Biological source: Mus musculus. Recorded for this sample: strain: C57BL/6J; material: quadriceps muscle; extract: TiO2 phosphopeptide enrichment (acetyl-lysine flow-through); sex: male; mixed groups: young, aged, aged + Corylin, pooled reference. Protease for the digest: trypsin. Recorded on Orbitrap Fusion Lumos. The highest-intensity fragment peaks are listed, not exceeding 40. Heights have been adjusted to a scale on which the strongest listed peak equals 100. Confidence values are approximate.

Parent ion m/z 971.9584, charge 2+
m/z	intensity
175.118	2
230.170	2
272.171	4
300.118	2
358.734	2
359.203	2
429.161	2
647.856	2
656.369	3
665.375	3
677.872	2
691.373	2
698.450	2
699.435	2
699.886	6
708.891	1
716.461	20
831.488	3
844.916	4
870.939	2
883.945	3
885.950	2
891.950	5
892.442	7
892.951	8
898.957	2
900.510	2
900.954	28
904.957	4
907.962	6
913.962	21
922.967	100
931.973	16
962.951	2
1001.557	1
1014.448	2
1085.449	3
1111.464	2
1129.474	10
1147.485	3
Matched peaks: 175.118: y1 | 272.171: y2 | 359.203: y3 | 716.461: y4 | 831.488: y5 | 698.450: y4-H2O | 699.435: y4-NH3 | 900.510: y6-H3PO4 | 1001.557: y7-H3PO4 | 656.369: y10-H3PO4++ | 699.886: y11-H3PO4++ | 300.118: b3-H2O | 429.161: b4-H2O | 1014.448: b10-H3PO4 | 1129.474: b11-H3PO4 | 922.967: precursor-H3PO4++ | 962.951: precursor-H2O++ | 230.170: whole tag
Best hit: (ac)-SSTESPGRTS(ph)DK(tmt)SPR
Est. probability: 65%
Lower-ranked matches: (ac)-SSTESPGRT(ph)SDK(tmt)SPR (confidence 10%); (ac)-SSTES(ph)PGRTSDK(tmt)SPR (confidence 10%)
Taxon: Mus musculus
Precursor neutral mass: 1941.902 Da